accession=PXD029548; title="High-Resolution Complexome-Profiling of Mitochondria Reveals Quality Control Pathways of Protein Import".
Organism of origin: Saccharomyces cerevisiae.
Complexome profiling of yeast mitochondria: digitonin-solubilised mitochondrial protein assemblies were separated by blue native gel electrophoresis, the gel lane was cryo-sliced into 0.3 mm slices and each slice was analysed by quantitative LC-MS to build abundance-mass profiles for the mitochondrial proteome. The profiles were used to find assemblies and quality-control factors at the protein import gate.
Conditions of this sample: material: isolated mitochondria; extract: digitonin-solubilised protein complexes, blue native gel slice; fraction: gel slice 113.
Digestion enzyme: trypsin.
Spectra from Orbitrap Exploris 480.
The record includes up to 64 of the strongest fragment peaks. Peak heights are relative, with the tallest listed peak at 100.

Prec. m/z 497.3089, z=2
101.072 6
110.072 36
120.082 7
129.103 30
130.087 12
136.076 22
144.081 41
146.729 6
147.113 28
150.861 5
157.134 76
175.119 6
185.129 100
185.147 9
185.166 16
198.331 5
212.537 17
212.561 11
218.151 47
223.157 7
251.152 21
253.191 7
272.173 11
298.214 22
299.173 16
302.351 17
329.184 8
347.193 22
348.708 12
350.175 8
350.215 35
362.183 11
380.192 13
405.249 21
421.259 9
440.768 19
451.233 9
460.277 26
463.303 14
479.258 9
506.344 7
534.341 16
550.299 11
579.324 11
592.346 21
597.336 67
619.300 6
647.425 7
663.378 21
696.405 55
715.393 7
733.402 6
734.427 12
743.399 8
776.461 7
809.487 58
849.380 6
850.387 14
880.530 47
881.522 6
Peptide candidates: {"IALVHLEAK": "99%"}
Modifications: none
Calculated monoisotopic mass: 992.6019 Da
Error: +1.4 ppm
Matched intensity: 70%
Bonds covered: 8 of 8
Source protein: Mitochondrial import inner membrane translocase subunit TIM21 (TIM21, P53220)
Matched peaks:
101.072 6 unassigned
110.072 36 imm(H)
120.082 7 unassigned
129.103 30 y1-H2O
130.087 12 y1-NH3
136.076 22 unassigned
144.081 41 unassigned
146.729 6 unassigned
147.113 28 y1
150.861 5 unassigned
157.134 76 a2
175.119 6 unassigned
185.129 100 b2
185.147 9 unassigned
185.166 16 unassigned
198.331 5 unassigned
212.537 17 unassigned
212.561 11 unassigned
218.151 47 y2
223.157 7 int(HL-CO)
251.152 21 int(HL)
253.191 7 unassigned
272.173 11 unassigned
298.214 22 b3
299.173 16 y5^2
302.351 17 unassigned
329.184 8 y3-H2O
347.193 22 y3
348.708 12 y6^2
350.175 8 unassigned
350.215 35 unassigned
362.183 11 int(HLE-H2O)
380.192 13 int(HLE)
405.249 21 y7^2
421.259 9 int(ALVH)
440.768 19 y8^2
451.233 9 int(HLEA)
460.277 26 y4
463.303 14 int(LVHL)
479.258 9 unassigned
506.344 7 a5
534.341 16 b5
550.299 11 unassigned
579.324 11 y5-H2O
592.346 21 unassigned
597.336 67 y5
619.300 6 unassigned
647.425 7 b6
663.378 21 unassigned
696.405 55 y6
715.393 7 unassigned
733.402 6 unassigned
734.427 12 unassigned
743.399 8 unassigned
776.461 7 b7
809.487 58 y7
849.380 6 unassigned
850.387 14 unassigned
880.530 47 y8
881.522 6 unassigned